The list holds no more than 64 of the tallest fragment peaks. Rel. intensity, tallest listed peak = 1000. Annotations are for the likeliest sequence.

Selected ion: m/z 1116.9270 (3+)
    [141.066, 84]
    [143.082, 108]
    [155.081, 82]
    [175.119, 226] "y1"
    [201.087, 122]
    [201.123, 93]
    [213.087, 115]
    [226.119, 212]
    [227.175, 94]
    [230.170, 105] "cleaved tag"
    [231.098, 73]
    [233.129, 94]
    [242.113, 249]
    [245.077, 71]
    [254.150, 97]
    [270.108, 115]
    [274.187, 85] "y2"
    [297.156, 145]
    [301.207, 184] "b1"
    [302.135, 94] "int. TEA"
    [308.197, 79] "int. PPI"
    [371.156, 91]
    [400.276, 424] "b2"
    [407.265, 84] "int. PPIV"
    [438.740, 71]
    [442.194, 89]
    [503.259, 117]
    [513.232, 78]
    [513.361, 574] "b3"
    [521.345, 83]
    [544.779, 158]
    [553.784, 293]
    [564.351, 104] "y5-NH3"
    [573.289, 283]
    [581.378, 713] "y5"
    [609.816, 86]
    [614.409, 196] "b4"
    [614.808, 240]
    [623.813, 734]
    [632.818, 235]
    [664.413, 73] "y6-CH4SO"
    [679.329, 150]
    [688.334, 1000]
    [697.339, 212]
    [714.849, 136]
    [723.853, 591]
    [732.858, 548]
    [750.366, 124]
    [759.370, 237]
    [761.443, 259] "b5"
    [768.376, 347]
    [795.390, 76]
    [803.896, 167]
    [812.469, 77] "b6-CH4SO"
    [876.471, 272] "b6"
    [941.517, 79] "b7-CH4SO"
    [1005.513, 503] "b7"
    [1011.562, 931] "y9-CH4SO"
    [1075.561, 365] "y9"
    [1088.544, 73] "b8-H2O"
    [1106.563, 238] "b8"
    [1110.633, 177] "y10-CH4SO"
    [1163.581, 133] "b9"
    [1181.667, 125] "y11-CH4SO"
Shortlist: {"[+229.1629]-AVLTM[+15.9949]DETGTEAAAATVLLAVPYSM[+15.9949]PPIVR": 0.90}
Chemical formula: C145[13C]4H247N34[15N]O47S2 | Precursor mass error: +1.0 ppm | Bonds covered: 13 of 29 | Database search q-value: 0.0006 | Organism: Mus musculus | Measured neutral mass: 3347.759 Da | Order not shown by the fragments: T10-V21, P22-M25, P26-I28

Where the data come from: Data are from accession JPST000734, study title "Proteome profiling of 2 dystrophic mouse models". The sample was obtained from Mus musculus. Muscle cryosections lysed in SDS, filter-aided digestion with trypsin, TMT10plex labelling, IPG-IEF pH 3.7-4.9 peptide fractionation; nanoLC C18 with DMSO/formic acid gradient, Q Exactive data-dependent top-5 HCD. Sample details: strain: C57BL/6 background; material: tibialis anterior muscle; health: mixed: healthy and Duchenne muscular dystrophy models; time: 16 weeks of age; multiplexed genotypes: wild type, mdx, mdx52 (3 mice each); fraction: IEF fraction 24. Protease for the digest: trypsin. Peptides were fragmented with HCD and the spectra were recorded on Q Exactive.